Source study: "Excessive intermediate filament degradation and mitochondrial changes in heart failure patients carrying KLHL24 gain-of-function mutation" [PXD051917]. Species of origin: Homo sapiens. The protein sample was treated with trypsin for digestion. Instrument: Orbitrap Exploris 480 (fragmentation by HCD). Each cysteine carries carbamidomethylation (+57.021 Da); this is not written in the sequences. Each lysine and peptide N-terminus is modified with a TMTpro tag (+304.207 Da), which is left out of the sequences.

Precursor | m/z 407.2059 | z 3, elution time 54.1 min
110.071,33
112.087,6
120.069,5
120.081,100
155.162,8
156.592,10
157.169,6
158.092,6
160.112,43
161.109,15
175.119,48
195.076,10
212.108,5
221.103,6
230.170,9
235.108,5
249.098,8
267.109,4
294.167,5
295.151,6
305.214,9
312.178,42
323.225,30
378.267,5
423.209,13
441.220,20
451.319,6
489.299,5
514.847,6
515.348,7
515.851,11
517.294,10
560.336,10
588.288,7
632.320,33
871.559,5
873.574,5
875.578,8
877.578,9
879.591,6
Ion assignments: y1 +R = 175.119 | y2 +H = 312.178 | y2^2 = 156.592 | y3 +E = 441.220 | y4 +F = 588.288 | y5^3 +D = 235.108 | b2 +Q[Ammonia-loss]T = 517.294 | b3 +D = 632.320 | y1-NH3 = 158.092 | y2-H2O = 294.167 | y2-NH3 = 295.151 | y3-H2O = 423.209 | y3-H2O^2 = 212.108 | a2 = 489.299 | EH-H2O internal = 249.098 | EH internal = 267.109 | immonium H = 110.071 | immonium R-NH3 = 112.087 | immonium F = 120.081 | cleaved tag = 305.214
Matches:
- Q[Ammonia-loss]TDFEHR | 70%